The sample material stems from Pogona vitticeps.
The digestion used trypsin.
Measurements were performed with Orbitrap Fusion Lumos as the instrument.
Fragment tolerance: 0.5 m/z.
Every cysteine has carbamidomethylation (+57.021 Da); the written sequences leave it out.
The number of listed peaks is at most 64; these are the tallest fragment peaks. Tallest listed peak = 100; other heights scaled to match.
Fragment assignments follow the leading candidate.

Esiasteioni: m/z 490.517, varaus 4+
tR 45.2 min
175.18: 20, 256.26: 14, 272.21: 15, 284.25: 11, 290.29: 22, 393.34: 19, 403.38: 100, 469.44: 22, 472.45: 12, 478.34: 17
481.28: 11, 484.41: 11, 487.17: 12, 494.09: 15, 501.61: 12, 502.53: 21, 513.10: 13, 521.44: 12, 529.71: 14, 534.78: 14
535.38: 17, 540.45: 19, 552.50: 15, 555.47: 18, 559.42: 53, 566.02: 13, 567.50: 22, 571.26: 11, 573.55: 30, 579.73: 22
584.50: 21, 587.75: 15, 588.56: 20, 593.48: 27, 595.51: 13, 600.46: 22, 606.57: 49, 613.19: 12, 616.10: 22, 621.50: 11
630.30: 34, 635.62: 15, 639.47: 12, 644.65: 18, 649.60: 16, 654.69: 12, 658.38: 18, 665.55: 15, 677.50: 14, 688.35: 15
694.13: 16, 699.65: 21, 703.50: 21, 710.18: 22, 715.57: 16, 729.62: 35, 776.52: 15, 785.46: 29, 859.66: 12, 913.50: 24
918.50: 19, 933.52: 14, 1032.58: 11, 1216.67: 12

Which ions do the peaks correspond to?
y(1) = 175.18, y(2) = 290.29, y(3) = 403.38, y(4) = 502.53, y(5) = 559.42, y(6) = 688.35, y(7) = 785.46, y(7) 2+ = 393.34, y(9) = 913.50, y(10) 2+ = 521.44, y(11) 2+ = 571.26, y(12) 2+ = 644.65, y(13) 2+ = 710.18, y(16) 2+ = 859.66, y(16) 3+ = 573.55, y(17) 3+ = 606.57, y(18) 3+ = 630.30, b(9) = 918.50, b(11) 2+ = 552.50, b(12) 2+ = 587.75, b(15) 2+ = 729.62, y(2)-H2O = 272.21, y(4)-H2O = 484.41

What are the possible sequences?
AAVGNKMFVKGAPEGVIDR [very strong, 99%]